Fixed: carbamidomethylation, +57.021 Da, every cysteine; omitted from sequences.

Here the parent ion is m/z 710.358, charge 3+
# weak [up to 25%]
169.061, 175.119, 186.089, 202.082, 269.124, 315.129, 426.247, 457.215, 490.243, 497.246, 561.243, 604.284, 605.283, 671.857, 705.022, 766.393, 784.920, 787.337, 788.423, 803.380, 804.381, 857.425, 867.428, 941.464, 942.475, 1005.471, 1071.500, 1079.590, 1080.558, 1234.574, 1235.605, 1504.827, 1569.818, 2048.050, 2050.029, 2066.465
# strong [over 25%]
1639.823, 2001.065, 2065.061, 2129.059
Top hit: RAM(+15.99)ADPEVQQILRDPAM(+15.99)R, possible, 60% / anything else, possible, 40%
Precursor neutral mass: 2128.052 Da
Marked peaks:
parent	2129.059
b14	1639.823
y13-CH4SO	1504.827
y4-CH4SO	426.247
y4	490.243
b5-CH4SO	497.246
b5	561.243
y13++	784.920
y7-NH3	857.425
y1	175.119
b7	787.337
y11++	671.857

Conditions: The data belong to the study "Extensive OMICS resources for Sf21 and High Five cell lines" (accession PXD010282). The study's record names Spodoptera frugiperda and Trichoplusia ni. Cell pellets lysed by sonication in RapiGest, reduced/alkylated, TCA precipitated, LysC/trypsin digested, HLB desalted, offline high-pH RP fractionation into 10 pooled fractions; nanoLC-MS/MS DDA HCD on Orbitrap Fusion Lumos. Sample details: strain: High Five; material: cells; extract: tryptic peptides, high pH reversed-phase prefractionated; method: MaxQuant Andromeda peak list, HCD FTMS. Digestion was done with trypsin. Multiply charged fragments may be listed at their singly charged m/z, since the data were charge-deconvoluted.